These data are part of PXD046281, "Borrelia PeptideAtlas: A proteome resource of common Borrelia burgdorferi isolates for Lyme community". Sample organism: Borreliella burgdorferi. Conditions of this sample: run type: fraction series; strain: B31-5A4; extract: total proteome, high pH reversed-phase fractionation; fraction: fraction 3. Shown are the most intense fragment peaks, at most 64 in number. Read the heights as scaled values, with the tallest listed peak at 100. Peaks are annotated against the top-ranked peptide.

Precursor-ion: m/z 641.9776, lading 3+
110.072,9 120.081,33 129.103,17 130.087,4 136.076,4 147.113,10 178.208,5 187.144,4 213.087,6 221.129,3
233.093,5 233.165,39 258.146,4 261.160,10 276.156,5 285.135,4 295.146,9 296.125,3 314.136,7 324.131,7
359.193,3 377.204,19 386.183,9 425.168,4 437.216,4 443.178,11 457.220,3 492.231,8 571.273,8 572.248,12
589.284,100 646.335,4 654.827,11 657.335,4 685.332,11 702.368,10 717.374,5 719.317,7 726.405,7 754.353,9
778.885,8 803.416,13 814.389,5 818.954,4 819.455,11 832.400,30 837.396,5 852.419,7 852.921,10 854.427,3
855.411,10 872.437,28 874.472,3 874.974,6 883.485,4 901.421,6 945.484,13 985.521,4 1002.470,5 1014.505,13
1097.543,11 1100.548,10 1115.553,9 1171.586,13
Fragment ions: none made
Ranking: none found
Precursor neutral mass: 1922.911 Da